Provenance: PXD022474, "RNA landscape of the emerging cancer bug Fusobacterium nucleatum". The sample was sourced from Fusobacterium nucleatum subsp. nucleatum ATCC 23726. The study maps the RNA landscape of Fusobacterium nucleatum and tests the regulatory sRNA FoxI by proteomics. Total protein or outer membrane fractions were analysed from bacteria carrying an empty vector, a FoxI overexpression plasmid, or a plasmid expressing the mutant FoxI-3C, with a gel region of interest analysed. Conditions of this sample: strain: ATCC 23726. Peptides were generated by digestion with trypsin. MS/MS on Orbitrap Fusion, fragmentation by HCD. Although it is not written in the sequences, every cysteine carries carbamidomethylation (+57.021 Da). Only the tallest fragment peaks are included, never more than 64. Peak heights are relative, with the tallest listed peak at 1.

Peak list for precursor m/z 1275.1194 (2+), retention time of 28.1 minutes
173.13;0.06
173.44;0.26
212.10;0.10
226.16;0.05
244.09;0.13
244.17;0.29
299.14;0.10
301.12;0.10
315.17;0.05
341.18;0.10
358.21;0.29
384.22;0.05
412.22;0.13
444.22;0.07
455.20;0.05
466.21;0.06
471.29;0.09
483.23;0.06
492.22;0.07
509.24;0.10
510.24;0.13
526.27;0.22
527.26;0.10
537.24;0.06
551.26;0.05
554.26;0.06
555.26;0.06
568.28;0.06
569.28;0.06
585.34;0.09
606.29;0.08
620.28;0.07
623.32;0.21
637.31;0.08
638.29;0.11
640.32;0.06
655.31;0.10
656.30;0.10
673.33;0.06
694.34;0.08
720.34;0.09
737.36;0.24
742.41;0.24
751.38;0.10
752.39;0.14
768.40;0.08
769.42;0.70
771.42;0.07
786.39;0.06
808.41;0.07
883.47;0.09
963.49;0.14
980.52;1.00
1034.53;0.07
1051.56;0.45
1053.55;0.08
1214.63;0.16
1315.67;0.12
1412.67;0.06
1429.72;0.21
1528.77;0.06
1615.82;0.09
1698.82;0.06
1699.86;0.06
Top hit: SLNEGATLM(ox)SVNTYAPNPSNINPK with an M+1 precursor (confidence 90%)
Chemical formula: C108H174N30O39S | Monoisotopic mass: 2547.2275 Da | Cleavages seen: 16 of 23 | Measured neutral mass: 2548.224 Da (M+1 peak) | Order not fixed by the main ion series: S1-N3, G5-L8, P18-S19, P23-K24
What each peak is:
a2	173.13
internal PN	212.10
y2-18	226.16
internal NE	244.09
y2	244.17
internal NPS	299.14
internal NEG	301.12
b3	315.17
y3-17	341.18
y3	358.21
internal PSNI	412.22
b4	444.22
y4	471.29
b5-18	483.23
internal PNPSN	510.24
internal PSNIN	526.27
b6-18	554.26
y5	585.34
internal PNPSNI	623.32
b7-18	655.31
y7-17	752.39
b8-18	768.40
y7	769.42
b8	786.39
y15^2+	808.41
y8	883.47
y9-17	963.49
y9	980.52
y10-17	1034.53
y10	1051.56
y11	1214.63
y12	1315.67
y13-17	1412.67
y13	1429.72
y14	1528.77
y15	1615.82